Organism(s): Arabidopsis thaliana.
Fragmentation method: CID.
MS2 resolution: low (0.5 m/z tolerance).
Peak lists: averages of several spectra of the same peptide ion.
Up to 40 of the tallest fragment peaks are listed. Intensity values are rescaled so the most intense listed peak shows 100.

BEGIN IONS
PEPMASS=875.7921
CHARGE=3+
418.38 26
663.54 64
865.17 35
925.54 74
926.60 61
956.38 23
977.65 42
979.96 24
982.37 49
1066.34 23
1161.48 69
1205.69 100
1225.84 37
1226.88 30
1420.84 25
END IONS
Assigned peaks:
925.54: y7
1420.84: y12
982.37: y17++
418.38: b1 +[+304.2054]-L
663.54: b3 +MN
1205.69: b8
Possible identities:
#1 [+304.2054]-LMNPSLMNPVSLVENHPLC[+57.0215]R (prob. 90%)
Elemental formula: C106[13C]7H189N32[15N]O32S3
Monoisotopic mass: 2624.3544 Da
Explained intensity: 49%
Protein: Translocase of chloroplast 159, chloroplastic (TOC159, O81283)
Residues the ladder does not order: M2-N3, P4-N8, P9-V13, E14-R20